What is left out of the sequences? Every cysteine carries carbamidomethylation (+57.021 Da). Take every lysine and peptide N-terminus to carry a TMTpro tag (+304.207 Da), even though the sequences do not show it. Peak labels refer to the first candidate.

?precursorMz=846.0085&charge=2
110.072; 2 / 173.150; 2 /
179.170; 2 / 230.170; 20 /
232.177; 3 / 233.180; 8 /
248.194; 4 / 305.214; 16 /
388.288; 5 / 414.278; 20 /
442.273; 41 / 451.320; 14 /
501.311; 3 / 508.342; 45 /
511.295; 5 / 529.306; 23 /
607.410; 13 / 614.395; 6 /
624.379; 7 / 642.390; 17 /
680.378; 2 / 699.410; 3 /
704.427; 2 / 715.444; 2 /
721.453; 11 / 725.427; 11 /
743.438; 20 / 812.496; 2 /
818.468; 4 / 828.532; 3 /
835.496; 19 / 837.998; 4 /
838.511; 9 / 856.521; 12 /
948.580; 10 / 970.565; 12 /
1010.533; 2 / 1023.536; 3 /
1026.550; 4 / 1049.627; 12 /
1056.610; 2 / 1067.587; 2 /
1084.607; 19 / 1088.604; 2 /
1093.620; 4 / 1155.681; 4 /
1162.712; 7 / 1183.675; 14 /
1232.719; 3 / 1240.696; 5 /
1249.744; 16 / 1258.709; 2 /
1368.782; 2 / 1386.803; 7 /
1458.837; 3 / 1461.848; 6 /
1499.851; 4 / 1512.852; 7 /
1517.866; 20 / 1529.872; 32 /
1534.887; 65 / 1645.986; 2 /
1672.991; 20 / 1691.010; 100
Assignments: 110.072 Imm-H | 305.214 whole tag | 414.278 a1 | 442.273 b1 | 451.320 y1 | 501.311 a2 | 508.342 y2 | 511.295 b2-18 | 529.306 b2 | 607.410 y3 | 614.395 a3 | 624.379 b3-18 | 642.390 b3 | 704.427 y4-17 | 715.444 a4 | 721.453 y4 | 725.427 b4-18 | 743.438 b4 | 818.468 y5-17 | 828.532 a5 | 835.496 y5 | 838.511 b5-18 | 856.521 b5 | 948.580 y6 | 970.565 b6 | 1049.627 y7 | 1056.610 a7 | 1067.587 b7-17 | 1084.607 b7 | 1155.681 a8 | 1162.712 y8 | 1183.675 b8 | 1232.719 y9-17 | 1240.696 b9 | 1249.744 y9 | 1691.010 parent
Peptide call: HSLTINNVGK
Match confidence: 0.99
Modified residues: only the fixed ones
Elemental formula: C62[13C]14H129N17[15N]4O21
Precursor mass error: +0.1 ppm
Matched intensity: 68%
Backbone bonds with an ion: 9 of 9
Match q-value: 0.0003
From protein: Myosin-binding protein C, cardiac-type-like (LOC103067958, A0A9F2R9T7)

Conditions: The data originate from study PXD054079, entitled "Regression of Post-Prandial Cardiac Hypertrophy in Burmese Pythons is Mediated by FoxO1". Taxonomy: Python bivittatus. The study asks how post-prandial cardiac hypertrophy in Burmese pythons regresses during fasting after a meal. Python ventricular tissue from several feeding timepoints (2 pythons per timepoint, 2 preparations per ventricle) was profiled by TMT-based proteomics alongside transcriptomics, and FoxO1 function was tested in cultured cardiomyocytes treated with post-fed python plasma. Conditions of this sample: material: heart ventricle tissue; mixed: pooled feeding timepoints (TMT multiplex). Protease: trypsin. The instrument used was Q Exactive HF-X. These are deconvoluted peaks, so an ion of higher charge, the precursor included, can appear at its 1+ m/z.